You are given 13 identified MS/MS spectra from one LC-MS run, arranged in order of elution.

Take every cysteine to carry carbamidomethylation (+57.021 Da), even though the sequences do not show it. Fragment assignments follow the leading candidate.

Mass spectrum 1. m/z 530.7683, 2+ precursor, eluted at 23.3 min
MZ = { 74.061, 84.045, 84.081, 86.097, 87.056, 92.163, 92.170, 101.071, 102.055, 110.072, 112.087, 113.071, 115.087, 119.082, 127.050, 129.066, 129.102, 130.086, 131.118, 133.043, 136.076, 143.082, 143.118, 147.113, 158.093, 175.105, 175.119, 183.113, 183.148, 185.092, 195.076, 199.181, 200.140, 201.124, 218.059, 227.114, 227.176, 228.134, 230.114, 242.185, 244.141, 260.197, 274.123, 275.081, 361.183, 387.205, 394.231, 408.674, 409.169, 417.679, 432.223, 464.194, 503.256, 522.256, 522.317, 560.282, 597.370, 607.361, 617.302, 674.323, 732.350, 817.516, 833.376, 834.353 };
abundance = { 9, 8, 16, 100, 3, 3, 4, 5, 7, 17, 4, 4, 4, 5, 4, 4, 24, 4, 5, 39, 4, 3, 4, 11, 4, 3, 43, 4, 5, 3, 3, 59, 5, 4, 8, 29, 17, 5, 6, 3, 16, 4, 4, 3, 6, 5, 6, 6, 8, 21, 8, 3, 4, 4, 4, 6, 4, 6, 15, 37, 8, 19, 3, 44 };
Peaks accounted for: y1 = 175.119, y3 = 361.183, y4 = 432.223, y5 = 503.256, y6 = 560.282, y7 = 617.302, y8 = 674.323, y9 = 834.353, y9++ = 417.679, b2 = 227.176, b3 = 387.205, y1-NH3 = 158.093, y9-H2O++ = 408.674, y9-NH3++ = 409.169, a2 = 199.181, p-NH3++ = 522.256, internal GA-CO = 101.071, internal AA-CO = 115.087, internal GA = 129.066, internal AA = 143.082, internal CG = 218.059, internal LC = 274.123, internal CGG = 275.081, Imm-L/I = 86.097, Imm-R-NH3 = 112.087, Imm-C(cam) = 133.043
Proposed sequence: LLCGGGAAADR (99%)
Modifications: only the fixed ones | Error: +8.4 ppm | Backbone bonds with an ion: 8 of 10 | Organism: Mus musculus

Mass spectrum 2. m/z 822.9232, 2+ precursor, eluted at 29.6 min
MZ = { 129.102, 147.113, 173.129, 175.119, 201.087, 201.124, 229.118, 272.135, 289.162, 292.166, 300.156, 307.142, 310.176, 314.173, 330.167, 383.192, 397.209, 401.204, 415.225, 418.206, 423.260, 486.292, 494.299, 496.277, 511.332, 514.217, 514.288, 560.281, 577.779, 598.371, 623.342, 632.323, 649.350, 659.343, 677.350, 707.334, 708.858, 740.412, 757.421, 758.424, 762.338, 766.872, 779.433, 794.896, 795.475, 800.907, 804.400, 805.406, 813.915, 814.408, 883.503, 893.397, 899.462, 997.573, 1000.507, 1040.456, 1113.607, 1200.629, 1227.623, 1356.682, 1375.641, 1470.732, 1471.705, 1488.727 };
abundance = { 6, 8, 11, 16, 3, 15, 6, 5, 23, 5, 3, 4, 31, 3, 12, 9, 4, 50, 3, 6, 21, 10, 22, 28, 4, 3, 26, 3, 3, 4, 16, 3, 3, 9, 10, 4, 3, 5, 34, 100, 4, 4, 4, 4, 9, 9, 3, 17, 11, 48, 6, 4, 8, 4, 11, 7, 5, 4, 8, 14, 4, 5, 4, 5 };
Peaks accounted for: y1 = 175.119, y2 = 289.162, y3 = 418.206, y6 = 762.338, y12 = 1375.641, y13 = 1488.727, b5 = 598.371, b8 = 883.503, b11 = 1227.623, b12 = 1356.682, b13 = 1470.732, y2-NH3 = 272.135, y13-NH3 = 1471.705, p-H2O++ = 813.915, p-NH3++ = 814.408
Proposed sequence: RLSQIGVENTEENR (99%)
Modifications: none | Error: +5.6 ppm | Backbone bonds with an ion: 7 of 13 | Organism: Mus musculus

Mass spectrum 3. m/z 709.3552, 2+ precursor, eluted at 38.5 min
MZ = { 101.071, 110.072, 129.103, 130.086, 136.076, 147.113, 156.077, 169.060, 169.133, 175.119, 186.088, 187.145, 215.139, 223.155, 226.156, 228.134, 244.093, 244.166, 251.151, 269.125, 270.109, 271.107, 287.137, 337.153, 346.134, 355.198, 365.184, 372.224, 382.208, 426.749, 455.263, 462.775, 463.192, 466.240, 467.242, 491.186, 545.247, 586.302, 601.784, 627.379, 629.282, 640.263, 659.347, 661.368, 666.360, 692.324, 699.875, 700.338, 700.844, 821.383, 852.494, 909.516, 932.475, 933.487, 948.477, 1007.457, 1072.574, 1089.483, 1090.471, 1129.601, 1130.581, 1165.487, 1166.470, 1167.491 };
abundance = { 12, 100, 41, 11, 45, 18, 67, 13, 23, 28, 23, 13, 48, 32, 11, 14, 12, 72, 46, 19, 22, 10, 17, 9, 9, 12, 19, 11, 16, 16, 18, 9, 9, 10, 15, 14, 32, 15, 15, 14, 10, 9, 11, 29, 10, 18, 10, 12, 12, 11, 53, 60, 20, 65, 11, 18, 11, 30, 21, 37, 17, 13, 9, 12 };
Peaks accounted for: y1 = 147.113, y2 = 244.166, y3 = 372.224, y6 = 627.379, y9 = 852.494, y9++ = 426.749, y10 = 909.516, y10++ = 455.263, y11 = 1072.574, y12 = 1129.601, b5 = 346.134, y1-H2O = 129.103, y1-NH3 = 130.086, y2-H2O = 226.156, y3-NH3 = 355.198, b4-H2O = 271.107, b6-H2O = 491.186, p-NH3++ = 700.844, Imm-Q = 101.071, Imm-Y = 136.076
Proposed sequence: GSSGGYGPGAAALQPK (99%)
Modifications: none | Error: -2.7 ppm | Backbone bonds with an ion: 8 of 15 | Organism: Mus musculus

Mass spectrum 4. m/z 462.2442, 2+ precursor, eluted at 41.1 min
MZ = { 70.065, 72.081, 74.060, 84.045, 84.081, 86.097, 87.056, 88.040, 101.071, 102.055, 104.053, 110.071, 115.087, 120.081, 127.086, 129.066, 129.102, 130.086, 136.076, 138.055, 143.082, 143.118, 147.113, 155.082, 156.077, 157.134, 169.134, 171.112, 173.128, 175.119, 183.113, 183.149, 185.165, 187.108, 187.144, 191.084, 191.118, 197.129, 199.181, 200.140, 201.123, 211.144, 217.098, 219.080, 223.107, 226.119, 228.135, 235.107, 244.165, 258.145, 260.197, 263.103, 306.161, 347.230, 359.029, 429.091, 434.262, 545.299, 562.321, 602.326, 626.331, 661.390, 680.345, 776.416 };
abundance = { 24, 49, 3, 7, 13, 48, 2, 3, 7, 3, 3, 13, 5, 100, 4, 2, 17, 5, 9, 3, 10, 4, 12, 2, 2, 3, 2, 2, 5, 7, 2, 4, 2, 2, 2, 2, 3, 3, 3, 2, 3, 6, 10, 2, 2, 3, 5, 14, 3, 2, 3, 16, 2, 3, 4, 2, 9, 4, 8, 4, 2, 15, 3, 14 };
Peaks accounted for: y1 = 147.113, y2 = 260.197, y3 = 347.230, y4 = 434.262, y5 = 562.321, y6 = 661.390, y7 = 776.416, b2 = 263.103, y1-H2O = 129.102, y1-NH3 = 130.086, y5-NH3 = 545.299, a2 = 235.107, internal SL-CO = 173.128, internal SL-H2O = 183.113, internal VQ-CO = 200.140, internal SL = 201.123, internal VQ = 228.135, Imm-V = 72.081, Imm-Q-NH3 = 84.045, Imm-K-NH3 = 84.081, Imm-L/I = 86.097, Imm-D = 88.040, Imm-Q = 101.071, Imm-F = 120.081
Proposed sequence: FDVQSSLK (99%)
Modifications: none | Error: -2.3 ppm | Backbone bonds with an ion: 7 of 7 | Organism: Mus musculus

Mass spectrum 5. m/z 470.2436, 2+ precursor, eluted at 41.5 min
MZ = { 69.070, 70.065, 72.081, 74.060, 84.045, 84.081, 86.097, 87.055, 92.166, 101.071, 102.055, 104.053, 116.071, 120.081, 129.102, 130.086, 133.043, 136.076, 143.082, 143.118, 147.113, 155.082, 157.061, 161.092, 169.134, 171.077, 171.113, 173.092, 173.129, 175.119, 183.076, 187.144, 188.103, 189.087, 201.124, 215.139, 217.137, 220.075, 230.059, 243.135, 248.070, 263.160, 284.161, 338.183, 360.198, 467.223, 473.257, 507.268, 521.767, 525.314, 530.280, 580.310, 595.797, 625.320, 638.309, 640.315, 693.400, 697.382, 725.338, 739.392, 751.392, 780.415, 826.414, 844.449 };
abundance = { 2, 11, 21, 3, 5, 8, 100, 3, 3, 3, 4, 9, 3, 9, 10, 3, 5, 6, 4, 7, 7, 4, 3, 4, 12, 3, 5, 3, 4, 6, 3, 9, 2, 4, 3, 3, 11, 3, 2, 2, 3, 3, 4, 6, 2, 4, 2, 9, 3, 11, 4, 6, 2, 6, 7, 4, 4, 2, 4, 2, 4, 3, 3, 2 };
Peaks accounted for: y1 = 175.119, y3 = 360.198, y4 = 507.268, y5 = 638.309, y6 = 751.392, b2 = 189.087, b2-H2O = 171.077, b3-H2O = 284.161, a2 = 161.092, Imm-T = 74.060, Imm-Q-NH3 = 84.045, Imm-L/I = 86.097, Imm-Q = 101.071, Imm-M = 104.053, Imm-F = 120.081
Proposed sequence: STLMFGQR (99%)
Modifications: none | Error: +8.8 ppm | Backbone bonds with an ion: 5 of 7

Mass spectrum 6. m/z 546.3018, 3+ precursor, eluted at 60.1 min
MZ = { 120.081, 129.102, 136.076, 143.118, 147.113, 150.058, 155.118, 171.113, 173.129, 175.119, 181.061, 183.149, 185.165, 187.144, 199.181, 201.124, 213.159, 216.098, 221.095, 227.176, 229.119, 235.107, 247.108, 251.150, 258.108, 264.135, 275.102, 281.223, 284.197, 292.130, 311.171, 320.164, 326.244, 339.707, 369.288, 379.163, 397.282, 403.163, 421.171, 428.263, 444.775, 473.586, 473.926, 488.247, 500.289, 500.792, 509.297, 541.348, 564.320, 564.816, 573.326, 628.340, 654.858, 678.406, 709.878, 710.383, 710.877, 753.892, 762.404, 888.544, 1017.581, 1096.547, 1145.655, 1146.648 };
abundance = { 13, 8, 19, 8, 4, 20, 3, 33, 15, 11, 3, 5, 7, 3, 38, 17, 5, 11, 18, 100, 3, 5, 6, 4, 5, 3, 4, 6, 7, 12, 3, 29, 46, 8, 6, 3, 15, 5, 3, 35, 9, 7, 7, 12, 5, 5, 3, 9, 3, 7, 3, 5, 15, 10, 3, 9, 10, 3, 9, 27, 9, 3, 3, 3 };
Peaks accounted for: y1 = 175.119, y4 = 428.263, y5 = 541.348, y6 = 678.406, y6++ = 339.707, y8 = 888.544, y8++ = 444.775, y9 = 1017.581, y9++ = 509.297, y10 = 1145.655, y10++ = 573.326, y11++ = 654.858, y13++ = 762.404, b2 = 201.124, b9 = 1096.547, y9-H2O++ = 500.289, y10-H2O++ = 564.320, y10-NH3++ = 564.816, y12-H2O++ = 709.878, y13-NH3++ = 753.892, b3-H2O = 311.171, a2 = 173.129, internal SQY = 379.163, internal YQE-H2O = 403.163, internal YQE = 421.171, Imm-Y = 136.076, y9-H2O++ M+1 = 500.792
Proposed sequence: LSQYQEPIHLPGVR (99%)
Modifications: none | Error: +6.3 ppm | Backbone bonds with an ion: 10 of 13 | Organism: Mus musculus

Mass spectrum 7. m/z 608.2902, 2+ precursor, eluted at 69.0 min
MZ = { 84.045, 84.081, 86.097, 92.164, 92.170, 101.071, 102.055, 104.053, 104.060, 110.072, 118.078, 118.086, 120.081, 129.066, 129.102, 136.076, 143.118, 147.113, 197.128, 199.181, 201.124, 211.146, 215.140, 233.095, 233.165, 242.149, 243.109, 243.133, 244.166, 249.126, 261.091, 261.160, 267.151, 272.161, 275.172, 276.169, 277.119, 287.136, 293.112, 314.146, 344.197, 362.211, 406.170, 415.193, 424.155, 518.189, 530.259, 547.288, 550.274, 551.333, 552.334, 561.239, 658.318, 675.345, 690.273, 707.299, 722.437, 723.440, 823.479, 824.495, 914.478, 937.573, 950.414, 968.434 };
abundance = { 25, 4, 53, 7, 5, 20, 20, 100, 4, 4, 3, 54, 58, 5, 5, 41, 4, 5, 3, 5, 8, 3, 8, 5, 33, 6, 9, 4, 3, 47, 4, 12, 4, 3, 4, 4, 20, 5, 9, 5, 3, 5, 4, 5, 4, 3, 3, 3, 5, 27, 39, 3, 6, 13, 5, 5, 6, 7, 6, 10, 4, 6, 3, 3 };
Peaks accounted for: y1 = 118.086, y2 = 249.126, b2 = 261.160, b3 = 362.211, b5 = 547.288, b6 = 675.345, b3-H2O = 344.197, b5-NH3 = 530.259, b6-NH3 = 658.318, a2 = 233.165, internal IT-H2O = 197.128, internal IT = 215.140, internal EM-CO = 233.095, internal NQ = 243.109, internal EM = 261.091, internal TAN = 287.136, internal YE = 293.112, internal ANQ = 314.146, internal NQY = 406.170, internal TANQ = 415.193, internal YEM = 424.155, Imm-E-H2O = 84.045, Imm-L/I = 86.097, Imm-Q = 101.071, Imm-E = 102.055, Imm-M = 104.053, Imm-F = 120.081, Imm-Y = 136.076
Proposed sequence: FITANQYEMV (99%)
Modifications: none | Error: +1.4 ppm | Backbone bonds with an ion: 6 of 9 | Organism: Mus musculus

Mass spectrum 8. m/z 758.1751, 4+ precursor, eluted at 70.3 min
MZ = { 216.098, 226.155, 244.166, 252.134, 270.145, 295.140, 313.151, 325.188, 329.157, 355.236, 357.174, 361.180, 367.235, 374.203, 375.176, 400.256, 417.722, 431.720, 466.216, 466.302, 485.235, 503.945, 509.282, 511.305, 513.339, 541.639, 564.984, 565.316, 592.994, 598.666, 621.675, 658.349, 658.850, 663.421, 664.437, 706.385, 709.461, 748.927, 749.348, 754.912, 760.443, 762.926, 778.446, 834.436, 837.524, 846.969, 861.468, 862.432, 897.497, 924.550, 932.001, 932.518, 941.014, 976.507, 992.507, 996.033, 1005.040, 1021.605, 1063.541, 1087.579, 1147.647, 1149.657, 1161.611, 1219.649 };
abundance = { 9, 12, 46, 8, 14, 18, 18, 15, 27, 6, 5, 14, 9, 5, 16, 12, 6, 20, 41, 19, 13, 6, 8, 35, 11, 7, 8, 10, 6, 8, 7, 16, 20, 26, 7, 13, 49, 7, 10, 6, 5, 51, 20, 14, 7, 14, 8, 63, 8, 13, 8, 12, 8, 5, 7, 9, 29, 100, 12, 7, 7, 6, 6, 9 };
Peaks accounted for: y2 = 244.166, y4 = 400.256, y5 = 513.339, y7 = 709.461, y7++ = 355.236, y8 = 837.524, y9 = 924.550, y10 = 1021.605, y10++ = 511.305, y11 = 1149.657, b3 = 329.157, b4 = 466.216, b6 = 749.348, b6++ = 375.176, b7 = 862.432, b7++ = 431.720, b9 = 1087.579, b12++ = 706.385, b13++ = 762.926, b15++ = 846.969, b15+++ = 564.984, b16++ = 897.497, b16+++ = 598.666, b17++ = 941.014, b18++ = 1005.040, y2-H2O = 226.155, b17-H2O++ = 932.001, b18-H2O++ = 996.033, a7 = 834.436, internal SQ = 216.098, internal PAT-H2O = 252.134, internal PAT = 270.145, internal SQP-H2O = 295.140, internal SQP = 313.151, internal PVQ = 325.188, internal PATS = 357.174, internal PVLG = 367.235, internal PVLGV = 466.302, internal PATSQ = 485.235, internal PKPVQI = 663.421, b15+++ M+1 = 565.316
Proposed sequence: RGDHPWIPKPVQIPATSQPSQPVLGVPK (99%)
Modifications: none | Error: +3.4 ppm | Backbone bonds with an ion: 17 of 27 | Organism: Mus musculus

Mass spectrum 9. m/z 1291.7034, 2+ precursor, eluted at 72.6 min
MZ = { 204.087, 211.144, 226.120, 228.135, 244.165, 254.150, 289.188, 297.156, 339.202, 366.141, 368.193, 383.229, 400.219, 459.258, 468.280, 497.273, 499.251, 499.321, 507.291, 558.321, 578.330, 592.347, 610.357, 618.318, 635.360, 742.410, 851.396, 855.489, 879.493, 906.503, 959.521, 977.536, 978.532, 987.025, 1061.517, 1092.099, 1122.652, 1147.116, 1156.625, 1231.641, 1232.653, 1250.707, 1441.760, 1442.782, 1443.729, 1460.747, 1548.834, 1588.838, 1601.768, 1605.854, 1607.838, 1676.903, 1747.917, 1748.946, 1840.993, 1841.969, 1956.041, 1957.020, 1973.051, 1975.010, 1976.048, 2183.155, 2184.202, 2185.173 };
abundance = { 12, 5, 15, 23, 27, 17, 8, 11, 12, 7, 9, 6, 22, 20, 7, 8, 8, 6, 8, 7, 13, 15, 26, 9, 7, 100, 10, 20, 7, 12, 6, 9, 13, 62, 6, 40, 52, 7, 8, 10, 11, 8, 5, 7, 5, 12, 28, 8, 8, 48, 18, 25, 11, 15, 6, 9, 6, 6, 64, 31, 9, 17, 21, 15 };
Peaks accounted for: y2 = 244.165, y4 = 459.258, y5 = 558.321, y7 = 742.410, y8 = 855.489, y11 = 1122.652, y12 = 1250.707, y15 = 1548.834, y16 = 1605.854, y17 = 1676.903, y18 = 1747.917, y20 = 1973.051, y20++ = 987.025, y22 = 2183.155, y22++ = 1092.099, b4 = 400.219, b5 = 497.273, b6 = 610.357, b9 = 906.503, b10 = 977.536, b15 = 1460.747, b19 = 1840.993, y16-NH3 = 1588.838, y20-NH3 = 1956.041, y23-H2O++ = 1147.116, b3-H2O = 254.150, b6-H2O = 592.347, b10-H2O = 959.521, b15-NH3 = 1443.729, internal PL = 211.144, internal QP = 226.120, internal VQ = 228.135, internal PQA = 297.156, internal QPL = 339.202, internal PQAA = 368.193, internal PSVSQ = 499.251, internal PLPQA = 507.291, internal PLPQAA = 578.330
Proposed sequence: ATVQPLPQAAGPSNQPGLLPSVSQPK (99%)
Modifications: none | Error: +2.3 ppm | Backbone bonds with an ion: 14 of 25 | Organism: Mus musculus

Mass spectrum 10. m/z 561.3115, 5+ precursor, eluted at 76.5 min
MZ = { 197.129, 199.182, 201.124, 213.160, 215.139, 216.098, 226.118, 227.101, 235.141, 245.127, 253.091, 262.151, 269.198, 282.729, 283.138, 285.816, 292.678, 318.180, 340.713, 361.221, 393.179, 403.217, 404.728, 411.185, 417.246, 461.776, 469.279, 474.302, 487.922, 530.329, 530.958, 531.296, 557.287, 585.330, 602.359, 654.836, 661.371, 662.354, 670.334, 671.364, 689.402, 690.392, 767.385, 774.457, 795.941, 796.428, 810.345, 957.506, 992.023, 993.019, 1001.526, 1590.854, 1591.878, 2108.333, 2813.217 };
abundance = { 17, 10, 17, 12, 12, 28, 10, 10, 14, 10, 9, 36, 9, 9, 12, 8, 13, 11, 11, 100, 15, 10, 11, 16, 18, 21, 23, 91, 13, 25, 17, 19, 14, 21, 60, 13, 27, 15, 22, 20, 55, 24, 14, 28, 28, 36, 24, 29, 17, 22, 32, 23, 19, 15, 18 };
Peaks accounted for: y2 = 262.151, y3 = 361.221, y4 = 474.302, y5 = 602.359, y6 = 689.402, b4 = 469.279, b4++ = 235.141, b7++ = 404.728, b14 = 1590.854, b14++ = 795.941, b14+++ = 530.958, b17++ = 957.506, y2-NH3 = 245.127, y5-NH3 = 585.330, y5-H2O++ = 292.678, y9-NH3 = 1001.526, b12-NH3++ = 662.354, b18-H2O++ = 992.023, internal SL = 201.124, internal LV = 213.160, internal SQ = 216.098, internal PE = 227.101, internal PPES = 411.185, b14+++ M+1 = 531.296
Proposed sequence: KKPDPLEIGYQAHLPPESLSQLVSR (90%)
Modifications: none | Error: +4.8 ppm | Backbone bonds with an ion: 9 of 24 | Organism: Mus musculus

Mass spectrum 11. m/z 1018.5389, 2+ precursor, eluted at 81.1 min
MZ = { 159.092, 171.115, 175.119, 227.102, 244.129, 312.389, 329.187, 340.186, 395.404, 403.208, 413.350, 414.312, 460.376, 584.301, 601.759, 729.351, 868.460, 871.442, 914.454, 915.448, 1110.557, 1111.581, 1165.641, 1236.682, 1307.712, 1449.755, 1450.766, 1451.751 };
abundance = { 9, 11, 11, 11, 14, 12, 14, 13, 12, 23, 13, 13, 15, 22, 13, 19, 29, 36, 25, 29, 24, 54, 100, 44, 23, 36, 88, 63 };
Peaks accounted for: y1 = 175.119, y3 = 403.208, y8 = 868.460, y11 = 1165.641, y12 = 1236.682, y13 = 1307.712, b2 = 244.129, b6 = 729.351, b8 = 871.442, b2-NH3 = 227.102, internal GL = 171.115, Imm-W = 159.092
Proposed sequence: KDEWGLAAPISPGPLTPMR (90%)
Modifications: none | Error: +3.5 ppm | Backbone bonds with an ion: 7 of 18 | Organism: Mus musculus

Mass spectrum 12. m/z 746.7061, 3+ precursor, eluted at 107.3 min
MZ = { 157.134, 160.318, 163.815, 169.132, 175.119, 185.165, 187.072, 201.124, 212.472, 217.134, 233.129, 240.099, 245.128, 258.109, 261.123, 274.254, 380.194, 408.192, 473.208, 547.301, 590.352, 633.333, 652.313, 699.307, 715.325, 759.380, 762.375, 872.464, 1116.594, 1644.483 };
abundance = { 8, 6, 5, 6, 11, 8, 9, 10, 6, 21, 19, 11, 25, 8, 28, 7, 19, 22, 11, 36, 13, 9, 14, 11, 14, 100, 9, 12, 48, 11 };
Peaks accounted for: y1 = 175.119, y4 = 547.301, y6 = 759.380, y6++ = 380.194, y7 = 872.464, y9 = 1116.594, b2 = 187.072, b7 = 715.325, internal FP-CO = 217.134, internal PY-CO = 233.129, internal EQ-H2O = 240.099, internal FP = 245.128, internal EQ = 258.109, internal PY = 261.123, internal PYF = 408.192, internal PYFPF = 652.313
Proposed sequence: GEEQSAIPYFPFIPDQPFR (90%)
Modifications: none | Error: +7.7 ppm | Backbone bonds with an ion: 7 of 18 | Organism: Mus musculus

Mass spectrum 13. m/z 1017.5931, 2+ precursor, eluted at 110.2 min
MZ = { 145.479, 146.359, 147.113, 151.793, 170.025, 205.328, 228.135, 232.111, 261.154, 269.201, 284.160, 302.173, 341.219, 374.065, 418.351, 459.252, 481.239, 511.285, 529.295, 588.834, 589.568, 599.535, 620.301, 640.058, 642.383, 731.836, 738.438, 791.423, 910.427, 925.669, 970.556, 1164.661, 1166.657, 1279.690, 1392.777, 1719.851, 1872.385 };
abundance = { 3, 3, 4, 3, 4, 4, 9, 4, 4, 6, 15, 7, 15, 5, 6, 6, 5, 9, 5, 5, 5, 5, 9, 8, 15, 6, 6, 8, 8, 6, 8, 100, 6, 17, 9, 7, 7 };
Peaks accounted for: y1 = 147.113, y2 = 261.154, y9 = 970.556, y11 = 1164.661, y12 = 1279.690, y13 = 1392.777, b3 = 302.173, b5 = 529.295, b6 = 642.383, b3-H2O = 284.160, b5-H2O = 511.285, b7-NH3 = 738.438, internal IN = 228.135, internal IIN = 341.219
Proposed sequence: STIINLLDPPPEVSALINK (90%)
Modifications: none | Error: +15.1 ppm | Backbone bonds with an ion: 8 of 18 | Organism: Mus musculus

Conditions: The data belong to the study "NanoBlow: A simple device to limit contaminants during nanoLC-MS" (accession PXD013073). Material from Mus musculus was analysed. Whole mouse brain lysed in SDC, reduced/alkylated, trypsin digested, HLB-SPE cleanup; Easy-nLC 1000 with 7 cm C18-AQ column, 12 or 120 min gradients, Q Exactive positive mode, top-15 DDA HCD. Sample conditions: material: brain tryptic digest; dose: 100 ng peptide injected. Proteins were proteolysed with trypsin. For these measurements the instrument was Q Exactive and fragmentation was done by HCD.